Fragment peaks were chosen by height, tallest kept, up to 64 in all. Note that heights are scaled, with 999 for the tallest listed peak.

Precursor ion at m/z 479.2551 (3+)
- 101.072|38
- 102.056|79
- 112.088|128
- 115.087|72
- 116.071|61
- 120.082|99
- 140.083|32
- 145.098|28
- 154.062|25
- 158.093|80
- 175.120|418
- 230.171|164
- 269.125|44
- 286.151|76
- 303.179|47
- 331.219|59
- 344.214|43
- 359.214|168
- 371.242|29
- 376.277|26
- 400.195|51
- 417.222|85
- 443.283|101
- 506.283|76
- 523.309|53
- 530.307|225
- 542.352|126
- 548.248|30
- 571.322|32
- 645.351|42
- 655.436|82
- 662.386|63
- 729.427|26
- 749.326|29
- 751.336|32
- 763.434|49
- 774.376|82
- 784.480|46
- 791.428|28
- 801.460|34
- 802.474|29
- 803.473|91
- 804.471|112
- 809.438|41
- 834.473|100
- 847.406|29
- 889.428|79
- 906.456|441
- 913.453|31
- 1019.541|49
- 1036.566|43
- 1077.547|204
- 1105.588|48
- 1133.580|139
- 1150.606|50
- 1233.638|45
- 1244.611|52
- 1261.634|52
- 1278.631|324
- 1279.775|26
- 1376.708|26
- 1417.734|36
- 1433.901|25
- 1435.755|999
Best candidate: [TMT6plex]-EFREDLNQR (prob. 99%)
Formula: C58[13C]4H99N18[15N]O20
Monoisotopic mass: 1434.7418 Da
Mass error: +1.1 ppm
Explained intensity: 68%
Bond coverage: 8 of 8
Protein match: Hypothetical outer membrane protein (H16_A2046, Q0KA25)
Protein positions: 113-121
Precursor neutral mass: 1434.743 Da
Ion assignments: 101.07 [Imm-Q], 102.06 [Imm-E], 112.09 [Imm-R-NH3], 120.08 [Imm-F], 158.09 [y_1-NH3], 175.12 [y_1], 230.17 [intact tag], 286.15 [y_2-NH3], 303.18 [y_2], 331.22 [a_1], 359.21 [b_1], 400.20 [y_3-NH3], 417.22 [y_3], 506.28 [b_2], 530.31 [y_4], 548.25 [int FRED], 662.39 [b_3], 763.43 [a_4], 774.38 [y_6], 791.43 [b_4], 889.43 [b_5-NH3], 906.46 [b_5], 913.45 [y_7-NH3], 1019.54 [b_6], 1077.55 [y_8], 1105.59 [a_7], 1133.58 [b_7], 1244.61 [b_8-NH3], 1261.63 [b_8], 1435.76 [precursor]

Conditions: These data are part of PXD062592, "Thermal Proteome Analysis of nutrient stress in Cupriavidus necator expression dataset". The specimen is from Cupriavidus necator H16. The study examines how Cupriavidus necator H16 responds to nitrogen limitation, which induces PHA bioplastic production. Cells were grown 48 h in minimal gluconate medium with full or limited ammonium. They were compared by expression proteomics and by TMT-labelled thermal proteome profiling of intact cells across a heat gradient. Experimental condition: strain: H16; material: cells. Digestion enzyme: trypsin. Instrument | Q Exactive. These are deconvoluted peaks, so an ion of higher charge, the precursor included, can appear at its 1+ m/z.